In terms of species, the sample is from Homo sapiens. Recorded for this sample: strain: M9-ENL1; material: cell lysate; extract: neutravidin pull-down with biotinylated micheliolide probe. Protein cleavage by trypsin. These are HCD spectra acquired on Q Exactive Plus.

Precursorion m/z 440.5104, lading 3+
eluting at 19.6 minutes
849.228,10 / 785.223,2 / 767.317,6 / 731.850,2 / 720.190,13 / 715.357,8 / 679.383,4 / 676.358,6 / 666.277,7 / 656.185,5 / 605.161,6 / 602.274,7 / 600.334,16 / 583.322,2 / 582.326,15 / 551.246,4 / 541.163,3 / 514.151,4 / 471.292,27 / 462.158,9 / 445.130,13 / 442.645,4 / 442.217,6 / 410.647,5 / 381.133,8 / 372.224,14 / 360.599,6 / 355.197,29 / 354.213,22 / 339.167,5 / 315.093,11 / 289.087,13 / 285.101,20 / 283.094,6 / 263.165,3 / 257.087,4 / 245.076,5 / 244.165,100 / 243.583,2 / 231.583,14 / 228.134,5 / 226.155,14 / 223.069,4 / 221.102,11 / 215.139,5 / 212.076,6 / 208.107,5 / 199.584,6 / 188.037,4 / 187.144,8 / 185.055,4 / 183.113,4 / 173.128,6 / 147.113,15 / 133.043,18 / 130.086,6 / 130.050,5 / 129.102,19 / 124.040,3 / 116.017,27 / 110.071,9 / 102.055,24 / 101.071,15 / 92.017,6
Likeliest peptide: M(+15.99)HC(+57.02)C(+57.02)DEVQPK
Match confidence: very high, 99%
PTMs: oxidation on M1, carbamidomethylation on C3 and carbamidomethylation on C4; Monoisotopic mass: 1318.5104 Da; Precursor error: -0.8 ppm; Bonds covered: 8 of 9; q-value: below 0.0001; Organism: Homo sapiens; Residues whose order the peaks leave open: M1-H2
Fragment assignments:
849.228,10 (b6) / 785.223,2 (unassigned) / 767.317,6 (unassigned) / 731.850,2 (unassigned) / 720.190,13 (b5) / 715.357,8 (y6) / 679.383,4 (unassigned) / 676.358,6 (unassigned) / 666.277,7 (unassigned) / 656.185,5 (unassigned) / 605.161,6 (b4) / 602.274,7 (unassigned) / 600.334,16 (y5) / 583.322,2 (unassigned) / 582.326,15 (y5-H2O) / 551.246,4 (unassigned) / 541.163,3 (b4-CH4SO) / 514.151,4 (unassigned) / 471.292,27 (y4) / 462.158,9 (unassigned) / 445.130,13 (b3) / 442.645,4 (unassigned) / 442.217,6 (unassigned) / 410.647,5 (unassigned) / 381.133,8 (b3-CH4SO) / 372.224,14 (y3) / 360.599,6 (b5²⁺) / 355.197,29 (y3-NH3) / 354.213,22 (y3-H2O) / 339.167,5 (unassigned) / 315.093,11 (unassigned) / 289.087,13 (unassigned) / 285.101,20 (b2) / 283.094,6 (unassigned) / 263.165,3 (unassigned) / 257.087,4 (unassigned) / 245.076,5 (int DE) / 244.165,100 (y2) / 243.583,2 (unassigned) / 231.583,14 (unassigned) / 228.134,5 (int VQ) / 226.155,14 (y2-H2O) / 223.069,4 (b3²⁺) / 221.102,11 (b2-CH4SO) / 215.139,5 (unassigned) / 212.076,6 (unassigned) / 208.107,5 (unassigned) / 199.584,6 (unassigned) / 188.037,4 (unassigned) / 187.144,8 (unassigned) / 185.055,4 (unassigned) / 183.113,4 (unassigned) / 173.128,6 (unassigned) / 147.113,15 (y1) / 133.043,18 (Imm-C(cam)) / 130.086,6 (y1-NH3) / 130.050,5 (unassigned) / 129.102,19 (y1-H2O) / 124.040,3 (unassigned) / 116.017,27 (unassigned) / 110.071,9 (Imm-H) / 102.055,24 (Imm-E) / 101.071,15 (Imm-Q) / 92.017,6 (unassigned)